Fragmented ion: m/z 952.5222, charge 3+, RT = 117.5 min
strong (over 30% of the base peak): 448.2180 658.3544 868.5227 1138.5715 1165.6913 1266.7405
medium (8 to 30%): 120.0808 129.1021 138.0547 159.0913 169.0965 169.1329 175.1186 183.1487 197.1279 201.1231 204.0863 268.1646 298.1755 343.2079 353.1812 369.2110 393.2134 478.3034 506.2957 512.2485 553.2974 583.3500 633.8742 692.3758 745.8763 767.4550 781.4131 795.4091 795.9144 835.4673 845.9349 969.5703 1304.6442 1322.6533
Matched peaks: 169.0965 (internal-PA), 169.1329 (internal-PV-CO), 175.1186 (y(1)), 197.1279 (internal-PV), 201.1231 (internal-LS), 268.1646 (internal-PAV), 298.1755 (internal-VTP), 343.2079 (y(3)), 353.1812 (b(6)-NH3^2+), 369.2110 (internal-PAVT), 512.2485 (b(4)), 553.2974 (internal-PSPAVT), 583.3500 (y(11)^2+), 633.8742 (y(12)^2+), 745.8763 (b(14)^2+), 767.4550 (y(15)^2+), 795.4091 (b(15)^2+), 795.9144 (b(15)^2+ 13C), 835.4673 (b(7)), 845.9349 (b(16)^2+), 868.5227 (y(8)), 969.5703 (y(9)), 1138.5715 (b(10)), 1165.6913 (y(11)), 1266.7405 (y(12)), 1304.6442 (b(12)-H2O), 1322.6533 (b(12))
Sequences that fit: {"PEREPILSSEPSPAVTPVTPTTLIAPR": "90%"}
Monoisotopic mass: 2854.5440 Da; Precursor error: +0.3 ppm; Share of listed intensity explained: 71%; Organism: Homo sapiens; Precursor neutral mass: 2854.545 Da; Stretches of unproven order: P1-E4, P5-L7, S8-E10, P11-S12, P13-A14, P17-V18, P20-I24, A25-P26

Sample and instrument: Taxonomy: Homo sapiens. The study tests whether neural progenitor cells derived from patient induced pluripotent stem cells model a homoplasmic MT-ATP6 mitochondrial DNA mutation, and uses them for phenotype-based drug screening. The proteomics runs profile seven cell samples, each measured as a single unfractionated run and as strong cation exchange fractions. Sample conditions: method: strong cation exchange fractionation; extract: strong cation exchange peptide fraction; fraction: SCX fraction 5. Note that fragmentation was by HCD.